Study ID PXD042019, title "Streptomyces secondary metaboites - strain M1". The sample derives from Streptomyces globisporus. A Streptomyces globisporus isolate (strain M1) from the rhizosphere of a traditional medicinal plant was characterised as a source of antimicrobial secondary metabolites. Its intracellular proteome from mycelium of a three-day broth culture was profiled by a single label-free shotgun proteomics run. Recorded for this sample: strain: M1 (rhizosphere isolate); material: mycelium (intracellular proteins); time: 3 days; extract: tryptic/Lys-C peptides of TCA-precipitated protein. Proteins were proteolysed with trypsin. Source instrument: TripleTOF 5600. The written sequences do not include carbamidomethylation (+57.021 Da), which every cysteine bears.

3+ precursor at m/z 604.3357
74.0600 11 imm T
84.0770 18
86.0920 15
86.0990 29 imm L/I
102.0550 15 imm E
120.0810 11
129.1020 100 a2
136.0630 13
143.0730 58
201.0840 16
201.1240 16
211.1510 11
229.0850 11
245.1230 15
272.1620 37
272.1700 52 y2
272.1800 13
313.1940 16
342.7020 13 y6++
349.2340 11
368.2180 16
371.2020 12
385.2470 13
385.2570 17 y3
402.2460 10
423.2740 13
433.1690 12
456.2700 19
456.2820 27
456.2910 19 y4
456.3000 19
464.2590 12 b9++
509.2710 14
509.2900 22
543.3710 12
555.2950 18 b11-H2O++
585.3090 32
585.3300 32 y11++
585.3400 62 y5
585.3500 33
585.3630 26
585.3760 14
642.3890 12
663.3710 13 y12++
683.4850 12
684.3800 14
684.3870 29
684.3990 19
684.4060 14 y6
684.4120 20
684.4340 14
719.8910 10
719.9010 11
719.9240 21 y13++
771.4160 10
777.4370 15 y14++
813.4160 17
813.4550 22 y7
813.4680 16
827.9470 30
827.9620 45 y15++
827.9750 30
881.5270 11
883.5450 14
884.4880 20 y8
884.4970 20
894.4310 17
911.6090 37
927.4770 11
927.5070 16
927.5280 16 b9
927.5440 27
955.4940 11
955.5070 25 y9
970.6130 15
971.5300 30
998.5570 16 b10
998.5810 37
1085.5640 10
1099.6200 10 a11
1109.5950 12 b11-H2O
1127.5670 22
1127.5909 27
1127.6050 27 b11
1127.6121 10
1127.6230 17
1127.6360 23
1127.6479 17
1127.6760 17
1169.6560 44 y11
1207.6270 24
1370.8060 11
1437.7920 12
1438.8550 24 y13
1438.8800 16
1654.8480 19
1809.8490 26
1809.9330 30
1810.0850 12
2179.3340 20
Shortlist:
1. GVTDIRTLAAEVEAIPR	strong
Modified residues: none; Share of listed intensity explained: 34%; Bonds covered: 13 of 16; Source protein: Polyribonucleotide nucleotidyltransferase (pnp, A0ABN8UVS2); Protein positions: 344-360; Taxon: Streptomyces globisporus